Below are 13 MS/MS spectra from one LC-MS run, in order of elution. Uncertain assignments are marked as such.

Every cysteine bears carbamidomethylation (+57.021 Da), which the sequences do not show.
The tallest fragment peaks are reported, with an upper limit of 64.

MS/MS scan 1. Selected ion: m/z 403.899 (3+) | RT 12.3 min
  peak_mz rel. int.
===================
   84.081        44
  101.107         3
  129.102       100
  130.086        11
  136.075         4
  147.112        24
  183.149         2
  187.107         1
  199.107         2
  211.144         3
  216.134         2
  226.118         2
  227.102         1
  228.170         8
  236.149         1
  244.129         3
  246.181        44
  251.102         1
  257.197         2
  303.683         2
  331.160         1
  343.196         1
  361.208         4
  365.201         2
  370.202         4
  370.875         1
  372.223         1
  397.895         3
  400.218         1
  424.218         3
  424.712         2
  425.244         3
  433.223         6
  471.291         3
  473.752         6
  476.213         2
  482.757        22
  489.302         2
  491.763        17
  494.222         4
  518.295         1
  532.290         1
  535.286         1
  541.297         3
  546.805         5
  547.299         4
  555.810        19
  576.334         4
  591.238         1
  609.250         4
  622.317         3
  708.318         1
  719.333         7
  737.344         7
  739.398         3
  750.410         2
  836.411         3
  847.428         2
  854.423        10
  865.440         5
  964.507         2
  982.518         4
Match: VKKDYSKDVK
Match confidence: 0.99
Cleavages seen: 9 of 9
Residues whose order the peaks leave open: none
Peak labels:
- imm K-NH3, 84.081
- imm K, 101.107
- y1-H2O, 129.102
- y1-NH3, 130.086
- imm Y, 136.075
- y1, 147.112
- b2-NH3, 211.144
- SK internal, 216.134
- b2, 228.170
- b4++, 236.149
- KD internal, 244.129
- y2, 246.181
- YS internal, 251.102
- KK internal, 257.197
- SKD internal, 331.160
- y3-H2O, 343.196
- y3, 361.208
- y6++, 370.202
- y9+++, 370.875
- KKD internal, 372.223
- precursor-H2O+++, 397.895
- b7++, 425.244
- b4, 471.291
- b8-H2O++, 473.752
- b8++, 482.757
- y4, 489.302
- y8++, 491.763
- KDYS internal, 494.222
- b9++, 532.290
- KKDY internal, 535.286
- y9-H2O++, 546.805
- y9-NH3++, 547.299
- y9++, 555.810
- y5, 576.334
- y6, 739.398
- y7-H2O, 836.411
- y7, 854.423
- b8, 964.507
- y8, 982.518

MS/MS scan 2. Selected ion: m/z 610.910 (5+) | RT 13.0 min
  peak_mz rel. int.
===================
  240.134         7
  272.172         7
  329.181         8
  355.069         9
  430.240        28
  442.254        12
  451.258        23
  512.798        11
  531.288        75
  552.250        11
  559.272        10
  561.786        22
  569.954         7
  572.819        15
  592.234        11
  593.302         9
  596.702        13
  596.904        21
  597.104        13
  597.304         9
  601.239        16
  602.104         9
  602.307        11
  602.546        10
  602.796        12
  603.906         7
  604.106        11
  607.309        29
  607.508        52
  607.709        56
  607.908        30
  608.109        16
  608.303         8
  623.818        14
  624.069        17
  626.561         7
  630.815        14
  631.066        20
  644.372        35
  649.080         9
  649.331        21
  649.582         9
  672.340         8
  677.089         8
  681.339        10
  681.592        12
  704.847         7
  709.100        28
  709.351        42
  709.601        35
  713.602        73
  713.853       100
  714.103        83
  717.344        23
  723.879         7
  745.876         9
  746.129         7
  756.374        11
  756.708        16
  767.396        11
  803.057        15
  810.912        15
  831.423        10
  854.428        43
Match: AKEETPKTDNTKSSSSSQKDEKITGTPR
Match confidence: 0.99
Cleavages seen: 14 of 27
Residues whose order the peaks leave open: K2-E3, E4-T5, P6-K7, T8-K12, S16-Q18, K19-D20, E21-K22, G25-T26, P27-R28
Peak labels:
- y2, 272.172
- b3, 329.181
- y4, 430.240
- y8-H2O++, 442.254
- y8++, 451.258
- y5, 531.288
- b5, 559.272
- y16+++, 569.954
- y10++, 572.819
- y27^5, 596.702
- y27^5 isotope, 596.904
- y27^5 2nd isotope, 597.104
- y27^5 3rd isotope, 597.304
- precursor-H2O^5, 607.309
- precursor-NH3^5, 607.508
- precursor-NH3^5 isotope, 607.709
- precursor-NH3^5 2nd isotope, 607.908
- precursor-NH3^5 3rd isotope, 608.109
- y6, 644.372
- b12++, 672.340
- b20+++, 717.344
- y13++, 723.879
- y21+++, 756.374
- y21+++ isotope, 756.708
- y14++, 767.396
- b22+++, 803.057
- y15++, 810.912
- y23+++, 831.423
- y16++, 854.428

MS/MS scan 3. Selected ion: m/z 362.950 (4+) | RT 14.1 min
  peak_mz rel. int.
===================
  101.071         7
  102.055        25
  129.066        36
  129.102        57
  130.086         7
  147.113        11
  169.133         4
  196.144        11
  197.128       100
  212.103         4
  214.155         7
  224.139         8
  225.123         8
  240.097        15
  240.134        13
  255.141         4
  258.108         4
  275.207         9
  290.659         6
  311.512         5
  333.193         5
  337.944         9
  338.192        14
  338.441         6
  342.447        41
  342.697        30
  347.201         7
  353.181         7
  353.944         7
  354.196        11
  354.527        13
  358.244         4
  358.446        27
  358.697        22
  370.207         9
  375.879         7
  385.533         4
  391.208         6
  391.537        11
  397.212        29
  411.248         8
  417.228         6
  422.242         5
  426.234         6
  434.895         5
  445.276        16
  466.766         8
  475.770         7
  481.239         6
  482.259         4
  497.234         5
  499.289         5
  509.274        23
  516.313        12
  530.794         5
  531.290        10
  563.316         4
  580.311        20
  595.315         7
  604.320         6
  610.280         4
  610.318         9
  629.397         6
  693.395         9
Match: QIEQEKLASM[Oxidation]KK
Match confidence: 0.99
Cleavages seen: 9 of 11
Residues whose order the peaks leave open: Q1-I2, E3-Q4
Peak labels:
- a1, 101.071
- imm E, 102.055
- y1-H2O, 129.102
- y1-NH3, 130.086
- y1, 147.113
- a2, 214.155
- b2-H2O, 224.139
- b2-NH3, 225.123
- y4++, 255.141
- y2, 275.207
- y5++, 290.659
- y6-H2O++, 338.192
- y6++, 347.201
- b3-H2O, 353.181
- y3-CH4SO, 358.244
- precursor-H2O++++, 358.446
- precursor-NH3++++, 358.697
- y7++, 411.248
- y3, 422.242
- b7-H2O++, 426.234
- b11+++, 434.895
- y4-CH4SO, 445.276
- y8-H2O++, 466.766
- y8++, 475.770
- b4-H2O, 481.239
- QEKL internal, 499.289
- y4, 509.274
- y5-CH4SO, 516.313
- y9-H2O++, 530.794
- y9-NH3++, 531.290
- y5, 580.311
- y10-H2O++, 595.315
- y10++, 604.320
- b5-H2O, 610.280
- y6-CH4SO, 629.397
- y6, 693.395

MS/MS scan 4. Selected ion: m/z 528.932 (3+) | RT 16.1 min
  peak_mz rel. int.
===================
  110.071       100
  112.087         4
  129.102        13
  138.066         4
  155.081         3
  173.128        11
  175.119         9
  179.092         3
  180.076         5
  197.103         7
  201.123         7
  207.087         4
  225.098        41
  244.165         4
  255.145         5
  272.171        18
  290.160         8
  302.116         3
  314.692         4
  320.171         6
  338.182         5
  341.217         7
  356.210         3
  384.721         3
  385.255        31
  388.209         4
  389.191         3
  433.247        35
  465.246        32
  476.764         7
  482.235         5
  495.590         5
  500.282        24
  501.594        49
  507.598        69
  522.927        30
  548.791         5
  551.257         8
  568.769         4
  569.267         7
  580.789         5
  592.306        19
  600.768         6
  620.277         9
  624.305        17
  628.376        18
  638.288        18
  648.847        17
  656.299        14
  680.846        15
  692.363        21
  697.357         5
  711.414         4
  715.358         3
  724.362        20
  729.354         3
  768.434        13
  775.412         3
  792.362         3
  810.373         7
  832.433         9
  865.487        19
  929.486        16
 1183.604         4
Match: HSLSGSSPGM[Oxidation]KDIPR
Match confidence: 0.99
Cleavages seen: 14 of 14
Residues whose order the peaks leave open: none
Peak labels:
- imm H, 110.071
- imm R-NH3, 112.087
- PG internal, 155.081
- SL-CO internal, 173.128
- y1, 175.119
- a2, 197.103
- SL internal, 201.123
- b2-H2O, 207.087
- b2, 225.098
- y2-NH3, 255.145
- y2, 272.171
- PGM[Oxidation] internal, 302.116
- y5++, 314.692
- b3-H2O, 320.171
- b3, 338.182
- y6-CH4SO++, 356.210
- y3, 385.255
- y6++, 388.209
- y8-CH4SO++, 433.247
- y8++, 465.246
- b5, 482.235
- y4, 500.282
- precursor-CH4SO+++, 507.598
- precursor-H2O+++, 522.927
- y11-CH4SO++, 548.791
- b6-H2O, 551.257
- b6, 569.267
- y11++, 580.789
- y12-CH4SO++, 592.306
- b12++, 600.768
- y12++, 624.305
- y5, 628.376
- b7-H2O, 638.288
- y13-CH4SO++, 648.847
- b7, 656.299
- y13++, 680.846
- y14-CH4SO++, 692.363
- y6-CH4SO, 711.414
- y14-H2O++, 715.358
- y14++, 724.362
- y7-CH4SO, 768.434
- y6, 775.412
- b9-H2O, 792.362
- b9, 810.373
- y7, 832.433
- y8-CH4SO, 865.487
- y8, 929.486
- y12-CH4SO, 1183.604

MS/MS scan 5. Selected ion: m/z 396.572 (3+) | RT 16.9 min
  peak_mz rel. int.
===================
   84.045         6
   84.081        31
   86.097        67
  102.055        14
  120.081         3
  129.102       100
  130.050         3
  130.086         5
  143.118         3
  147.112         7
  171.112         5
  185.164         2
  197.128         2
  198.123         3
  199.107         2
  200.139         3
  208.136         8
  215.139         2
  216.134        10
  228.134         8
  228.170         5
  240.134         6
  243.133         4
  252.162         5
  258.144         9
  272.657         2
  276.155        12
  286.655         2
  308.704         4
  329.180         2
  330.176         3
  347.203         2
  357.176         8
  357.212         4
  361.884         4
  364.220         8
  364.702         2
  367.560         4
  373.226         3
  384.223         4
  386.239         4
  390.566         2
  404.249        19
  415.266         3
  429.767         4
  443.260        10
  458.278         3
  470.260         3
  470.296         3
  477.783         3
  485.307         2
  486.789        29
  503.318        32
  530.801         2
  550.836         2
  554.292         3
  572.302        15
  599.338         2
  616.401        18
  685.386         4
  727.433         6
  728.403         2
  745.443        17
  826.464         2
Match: SKGGIEIVKEK
Match confidence: 0.99
Cleavages seen: 10 of 10
Residues whose order the peaks leave open: none
Peak labels:
- imm E-H2O, 84.045
- imm K-NH3, 84.081
- imm L/I, 86.097
- imm E, 102.055
- y1-H2O, 129.102
- y1-NH3, 130.086
- GI-CO internal, 143.118
- y1, 147.112
- GI internal, 171.112
- b2-H2O, 198.123
- b2-NH3, 199.107
- IE-CO internal, 215.139
- b2, 216.134
- GGI internal, 228.134
- VK internal, 228.170
- IE internal, 243.133
- y4++, 252.162
- y2-H2O, 258.144
- y2, 276.155
- b6++, 286.655
- y5++, 308.704
- b4, 330.176
- GGIE internal, 357.176
- VKE internal, 357.212
- y6-H2O++, 364.220
- y10+++, 367.560
- y6++, 373.226
- y3-H2O, 386.239
- precursor-H2O+++, 390.566
- y3, 404.249
- a5, 415.266
- y7++, 429.767
- b5, 443.260
- y8++, 458.278
- EIVK internal, 470.296
- y9-H2O++, 477.783
- y4-H2O, 485.307
- y9++, 486.789
- y4, 503.318
- y10++, 550.836
- b6-H2O, 554.292
- b6, 572.302
- y5, 616.401
- b7, 685.386
- y6-H2O, 727.433
- y6, 745.443

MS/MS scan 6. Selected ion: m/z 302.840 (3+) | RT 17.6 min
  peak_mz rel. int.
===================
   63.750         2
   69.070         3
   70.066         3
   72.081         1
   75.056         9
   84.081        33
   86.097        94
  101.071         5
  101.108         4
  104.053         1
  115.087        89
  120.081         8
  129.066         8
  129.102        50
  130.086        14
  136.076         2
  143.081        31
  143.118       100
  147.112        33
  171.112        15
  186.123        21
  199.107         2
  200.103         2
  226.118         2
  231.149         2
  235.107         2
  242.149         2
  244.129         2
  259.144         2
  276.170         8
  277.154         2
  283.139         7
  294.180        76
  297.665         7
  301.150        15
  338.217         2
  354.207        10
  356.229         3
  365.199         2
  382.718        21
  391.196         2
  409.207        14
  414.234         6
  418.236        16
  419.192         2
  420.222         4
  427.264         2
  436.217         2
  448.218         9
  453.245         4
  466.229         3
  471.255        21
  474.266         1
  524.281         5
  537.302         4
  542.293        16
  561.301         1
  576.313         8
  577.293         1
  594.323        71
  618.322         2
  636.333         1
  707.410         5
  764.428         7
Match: AAGIGKDFK
Match confidence: 0.99
Cleavages seen: 8 of 8
Residues whose order the peaks leave open: none
Peak labels:
- imm K-NH3, 84.081
- imm L/I, 86.097
- AG-CO internal, 101.071
- imm K, 101.108
- a2, 115.087
- imm F, 120.081
- AG internal, 129.066
- y1-H2O, 129.102
- y1-NH3, 130.086
- b2, 143.081
- GI-CO internal, 143.118
- y1, 147.112
- GI internal, 171.112
- GK internal, 186.123
- b3, 200.103
- AGI internal, 242.149
- KD internal, 244.129
- y2-H2O, 276.170
- y2-NH3, 277.154
- y2, 294.180
- y5++, 297.665
- GKD internal, 301.150
- y6++, 354.207
- GIGK internal, 356.229
- y7++, 382.718
- y3-H2O, 391.196
- y3, 409.207
- IGKD internal, 414.234
- y8++, 418.236
- GKDF internal, 448.218
- y4, 537.302
- y5-H2O, 576.313
- y5-NH3, 577.293
- y5, 594.323
- y6, 707.410
- y7, 764.428

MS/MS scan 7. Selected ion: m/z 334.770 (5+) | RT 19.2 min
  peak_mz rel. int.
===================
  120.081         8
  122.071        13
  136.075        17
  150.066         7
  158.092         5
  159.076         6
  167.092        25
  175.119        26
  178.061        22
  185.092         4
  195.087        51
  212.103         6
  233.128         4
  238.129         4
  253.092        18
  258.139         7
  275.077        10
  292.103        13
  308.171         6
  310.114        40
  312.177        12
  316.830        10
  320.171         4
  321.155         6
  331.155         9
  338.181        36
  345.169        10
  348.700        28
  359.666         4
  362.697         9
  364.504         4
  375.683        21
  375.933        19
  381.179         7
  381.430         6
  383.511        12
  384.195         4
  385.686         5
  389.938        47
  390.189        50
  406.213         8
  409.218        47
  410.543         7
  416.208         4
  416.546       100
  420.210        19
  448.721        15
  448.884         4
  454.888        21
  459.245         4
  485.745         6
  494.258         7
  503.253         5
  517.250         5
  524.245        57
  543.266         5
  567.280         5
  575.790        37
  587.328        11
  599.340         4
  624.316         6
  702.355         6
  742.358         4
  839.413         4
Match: LGHDPYRLGHDAYR
Match confidence: 0.99
Cleavages seen: 11 of 13
Residues whose order the peaks leave open: L1-H3
Peak labels:
- imm Y, 136.075
- y1-NH3, 158.092
- GH-CO internal, 167.092
- y1, 175.119
- GH internal, 195.087
- b4++, 212.103
- HD internal, 253.092
- b3, 308.171
- GHD internal, 310.114
- y2-H2O, 320.171
- y2-NH3, 321.155
- y5++, 331.155
- y2, 338.181
- y6++, 359.666
- y9+++, 384.195
- y3, 409.218
- y7++, 416.208
- y10+++, 416.546
- b7++, 420.210
- y11+++, 454.888
- y8-NH3++, 485.745
- y8++, 494.258
- y4, 524.245
- y9-NH3++, 567.280
- y9++, 575.790
- PYRLG internal, 587.328
- y10++, 624.316
- b7, 839.413

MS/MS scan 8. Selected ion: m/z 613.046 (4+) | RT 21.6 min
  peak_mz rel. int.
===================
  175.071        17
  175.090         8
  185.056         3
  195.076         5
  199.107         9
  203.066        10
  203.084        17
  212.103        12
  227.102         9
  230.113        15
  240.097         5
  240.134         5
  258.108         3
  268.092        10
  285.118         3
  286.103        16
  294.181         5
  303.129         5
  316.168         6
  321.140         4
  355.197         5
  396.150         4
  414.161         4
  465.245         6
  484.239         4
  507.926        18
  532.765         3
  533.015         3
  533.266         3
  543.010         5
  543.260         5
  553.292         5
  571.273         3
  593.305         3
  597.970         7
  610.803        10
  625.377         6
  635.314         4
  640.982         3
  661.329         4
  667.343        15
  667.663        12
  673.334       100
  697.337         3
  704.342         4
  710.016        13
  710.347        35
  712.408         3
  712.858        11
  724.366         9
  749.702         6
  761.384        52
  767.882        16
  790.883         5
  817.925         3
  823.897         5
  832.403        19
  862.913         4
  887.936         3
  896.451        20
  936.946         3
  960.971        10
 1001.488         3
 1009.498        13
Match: N[Deamidated]STQPEKESNLDRLNEQGNFK
Match confidence: 0.55
Lower-ranked matches: NSTQ[Deamidated]PEKESNLDRLNEQGNFK - 0.40
The doubt is over which residue is modified.
Peak labels (best match):
- a2, 175.071
- b2-H2O, 185.056
- PE-CO internal, 199.107
- b2, 203.066
- TQ-H2O internal, 212.103
- PE internal, 227.102
- TQ internal, 230.113
- EQ-H2O internal, 240.097
- EQ internal, 258.108
- b3-H2O, 286.103
- y2, 294.181
- PEK internal, 355.197
- b4-H2O, 414.161
- y4, 465.245
- PEKE internal, 484.239
- y9++, 553.292
- PEKES internal, 571.273
- y5, 593.305
- y15+++, 597.970
- y10++, 610.803
- y16+++, 640.982
- y11++, 667.343
- y17+++, 673.334
- y12++, 724.366
- y19+++, 749.702
- y13++, 767.882
- y14-NH3++, 823.897
- y14++, 832.403
- y15-NH3++, 887.936
- y15++, 896.451
- y16++, 960.971
- y17++, 1009.498

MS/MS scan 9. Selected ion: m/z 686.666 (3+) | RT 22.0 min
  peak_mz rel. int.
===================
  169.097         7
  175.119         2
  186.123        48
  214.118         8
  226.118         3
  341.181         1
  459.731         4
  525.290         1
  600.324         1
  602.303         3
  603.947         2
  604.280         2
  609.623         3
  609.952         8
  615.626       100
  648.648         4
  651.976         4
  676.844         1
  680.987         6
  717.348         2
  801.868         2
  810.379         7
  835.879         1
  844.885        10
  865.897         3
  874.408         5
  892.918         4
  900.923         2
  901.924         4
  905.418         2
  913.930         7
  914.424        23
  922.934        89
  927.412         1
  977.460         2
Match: NVPQGETEREYFNRYR
Match confidence: 0.90
Cleavages seen: 8 of 15
Residues whose order the peaks leave open: G5-E6, T7-E8, R9-E10, Y11-Y15
Peak labels:
- y1, 175.119
- a2, 186.123
- b2, 214.118
- PQ internal, 226.118
- y6++, 459.731
- y8++, 602.303
- y14+++, 615.626
- y15+++, 648.648
- precursor-NH3+++, 680.987
- y10++, 717.348
- y12-NH3++, 801.868
- y12++, 810.379
- y13-NH3++, 865.897
- y13++, 874.408
- y14-H2O++, 913.930
- y14-NH3++, 914.424
- y14++, 922.934

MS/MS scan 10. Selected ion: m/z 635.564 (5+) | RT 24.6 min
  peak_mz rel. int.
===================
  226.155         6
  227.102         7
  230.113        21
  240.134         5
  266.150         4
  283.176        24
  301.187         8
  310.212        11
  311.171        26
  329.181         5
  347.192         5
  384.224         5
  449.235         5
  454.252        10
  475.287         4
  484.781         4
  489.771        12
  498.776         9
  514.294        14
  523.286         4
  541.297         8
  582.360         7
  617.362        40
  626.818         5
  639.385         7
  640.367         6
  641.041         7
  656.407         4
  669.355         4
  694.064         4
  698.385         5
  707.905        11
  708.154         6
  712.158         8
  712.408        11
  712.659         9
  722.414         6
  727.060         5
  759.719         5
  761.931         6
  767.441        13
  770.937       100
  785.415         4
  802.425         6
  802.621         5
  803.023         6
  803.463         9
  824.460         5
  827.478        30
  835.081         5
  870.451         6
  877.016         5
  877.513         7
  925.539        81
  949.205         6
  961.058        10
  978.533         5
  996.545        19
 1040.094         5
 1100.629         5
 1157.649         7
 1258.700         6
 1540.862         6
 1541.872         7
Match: AASVPVKGSLGQGTAPVLPGKTGPTVTQVKAEK
Match confidence: 0.90
Cleavages seen: 15 of 32
Residues whose order the peaks leave open: A1-S3, P5-Q12, G13-T14, G20-K21, P24-V26, T27-V29, A31-K33
Peak labels:
- b3, 230.113
- PGK internal, 283.176
- a4, 301.187
- PVL internal, 310.212
- b4-H2O, 311.171
- b4, 329.181
- y3, 347.192
- PGKT internal, 384.224
- y4, 475.287
- y15+++, 514.294
- PVKGSL internal, 582.360
- y18+++, 617.362
- y19+++, 641.041
- y14++, 722.414
- y15-H2O++, 761.931
- y15++, 770.937
- y7, 803.463
- y16++, 827.478
- y17++, 877.016
- y17++ isotope, 877.513
- y18++, 925.539
- y29+++, 949.205
- y19++, 961.058
- y21++, 1040.094
- y10, 1100.629
- y11, 1157.649
- y12, 1258.700
- y15, 1540.862
- y15 isotope, 1541.872

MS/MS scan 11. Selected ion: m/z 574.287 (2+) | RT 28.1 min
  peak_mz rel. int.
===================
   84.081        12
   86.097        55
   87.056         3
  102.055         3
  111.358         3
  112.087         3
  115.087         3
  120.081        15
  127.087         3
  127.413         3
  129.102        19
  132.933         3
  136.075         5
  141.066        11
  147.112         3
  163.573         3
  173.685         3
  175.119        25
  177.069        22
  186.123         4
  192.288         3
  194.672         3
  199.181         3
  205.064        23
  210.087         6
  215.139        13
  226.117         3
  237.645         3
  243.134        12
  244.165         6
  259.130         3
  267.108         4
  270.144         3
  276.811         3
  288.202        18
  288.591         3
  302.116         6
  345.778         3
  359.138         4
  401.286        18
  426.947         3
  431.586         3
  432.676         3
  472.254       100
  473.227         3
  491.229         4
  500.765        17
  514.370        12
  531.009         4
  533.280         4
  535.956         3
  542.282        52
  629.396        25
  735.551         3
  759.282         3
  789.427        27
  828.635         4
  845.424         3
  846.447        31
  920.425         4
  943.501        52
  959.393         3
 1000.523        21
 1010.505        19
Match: M[Oxidation]GPGCDLLLR
Match confidence: 0.99
Cleavages seen: 9 of 9
Residues whose order the peaks leave open: none
Peak labels:
- imm L/I, 86.097
- imm R-NH3, 112.087
- b2-CH4SO, 141.066
- y1, 175.119
- a2, 177.069
- b2, 205.064
- y2, 288.202
- b3, 302.116
- b4, 359.138
- y3, 401.286
- y8++, 472.254
- y9++, 500.765
- y4, 514.370
- precursor-CH4SO++, 542.282
- y5, 629.396
- y6, 789.427
- y7, 846.447
- y8, 943.501
- y9, 1000.523

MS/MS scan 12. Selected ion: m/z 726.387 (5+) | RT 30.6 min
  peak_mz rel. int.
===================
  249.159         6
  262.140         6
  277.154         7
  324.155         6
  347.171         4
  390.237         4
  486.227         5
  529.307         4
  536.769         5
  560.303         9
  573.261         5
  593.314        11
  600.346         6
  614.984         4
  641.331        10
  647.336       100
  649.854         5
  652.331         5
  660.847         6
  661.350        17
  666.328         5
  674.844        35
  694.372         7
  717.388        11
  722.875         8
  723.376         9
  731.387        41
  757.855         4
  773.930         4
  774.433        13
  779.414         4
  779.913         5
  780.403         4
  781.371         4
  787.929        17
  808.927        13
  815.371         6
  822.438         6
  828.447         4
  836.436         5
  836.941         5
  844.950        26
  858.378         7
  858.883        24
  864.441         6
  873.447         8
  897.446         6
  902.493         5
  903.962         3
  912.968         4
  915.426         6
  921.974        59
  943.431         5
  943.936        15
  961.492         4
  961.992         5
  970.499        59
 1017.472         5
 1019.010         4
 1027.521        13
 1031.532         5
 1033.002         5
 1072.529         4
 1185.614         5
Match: NNKESSGNKLLYILNPPETQVEKEQITGQIDK
Match confidence: 0.99
Cleavages seen: 18 of 31
Residues whose order the peaks leave open: N1-E4, S6-L10, T19-Q20, V21-K23, G28-I30, D31-K32
Peak labels:
- LY-CO internal, 249.159
- y2, 262.140
- LY internal, 277.154
- PPE internal, 324.155
- LLY internal, 390.237
- b4, 486.227
- b10++, 536.769
- y5, 560.303
- b5, 573.261
- b11++, 593.314
- y16+++, 614.984
- y17+++, 647.336
- PPETQV internal, 652.331
- y6, 661.350
- b12-NH3++, 666.328
- b12++, 674.844
- y12++, 694.372
- b13-NH3++, 722.875
- b13-NH3++ isotope, 723.376
- b13++, 731.387
- y7, 774.433
- b14-NH3++, 779.414
- b14-NH3++ isotope, 779.913
- b14++, 787.929
- y14++, 808.927
- b15-NH3++, 836.436
- b15-NH3++ isotope, 836.941
- b15++, 844.950
- y15-H2O++, 864.441
- y15++, 873.447
- y8, 902.493
- y16-H2O++, 912.968
- y16++, 921.974
- y17-H2O++, 961.492
- y17-NH3++, 961.992
- y17++, 970.499
- y18-NH3++, 1019.010
- y18++, 1027.521
- y9, 1031.532
- b10, 1072.529
- b11, 1185.614

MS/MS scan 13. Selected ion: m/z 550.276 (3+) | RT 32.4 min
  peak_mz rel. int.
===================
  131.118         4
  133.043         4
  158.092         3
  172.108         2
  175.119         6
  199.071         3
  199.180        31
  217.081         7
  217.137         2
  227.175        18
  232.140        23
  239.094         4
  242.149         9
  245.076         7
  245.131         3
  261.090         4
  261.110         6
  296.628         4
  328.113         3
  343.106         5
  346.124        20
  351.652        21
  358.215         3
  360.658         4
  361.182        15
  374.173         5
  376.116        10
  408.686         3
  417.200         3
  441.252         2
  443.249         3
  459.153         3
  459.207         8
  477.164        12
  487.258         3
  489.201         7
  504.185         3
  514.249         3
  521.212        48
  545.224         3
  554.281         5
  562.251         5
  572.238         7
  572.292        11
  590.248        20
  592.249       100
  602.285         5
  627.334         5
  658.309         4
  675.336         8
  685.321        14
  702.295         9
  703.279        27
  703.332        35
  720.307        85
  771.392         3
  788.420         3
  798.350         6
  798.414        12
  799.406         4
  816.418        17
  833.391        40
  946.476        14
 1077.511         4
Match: ILTDEMLLQACEGR
Match confidence: 0.99
Cleavages seen: 11 of 13
Residues whose order the peaks leave open: T3-D4
Peak labels:
- imm C(cam), 133.043
- y1-NH3, 158.092
- y1, 175.119
- TD-H2O internal, 199.071
- a2, 199.180
- TD internal, 217.081
- ML-CO internal, 217.137
- b2, 227.175
- y2, 232.140
- LQ internal, 242.149
- DE internal, 245.076
- ML internal, 245.131
- EM internal, 261.090
- y4++, 261.110
- y5++, 296.628
- TDE-H2O internal, 328.113
- TDE internal, 346.124
- y6-H2O++, 351.652
- MLL internal, 358.215
- y6++, 360.658
- y3, 361.182
- EML internal, 374.173
- DEM internal, 376.116
- y7-NH3++, 408.686
- y7++, 417.200
- b4, 443.249
- LTDE internal, 459.207
- TDEM internal, 477.164
- EMLL internal, 487.258
- DEML internal, 489.201
- y4-NH3, 504.185
- y4, 521.212
- b5-H2O, 554.281
- b5, 572.292
- y5, 592.249
- a6, 675.336
- b6-H2O, 685.321
- y6-H2O, 702.295
- y6-NH3, 703.279
- b6, 703.332
- y6, 720.307
- a7, 788.420
- b7, 816.418
- y7, 833.391
- y8, 946.476
- y9, 1077.511

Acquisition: The biological material was derived from Homo sapiens. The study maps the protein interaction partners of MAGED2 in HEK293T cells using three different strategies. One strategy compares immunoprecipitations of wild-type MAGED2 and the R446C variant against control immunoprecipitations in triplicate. The sample: strain: HEK293T; material: cells. Digestion protease: trypsin. Tandem mass spectra were obtained by HCD.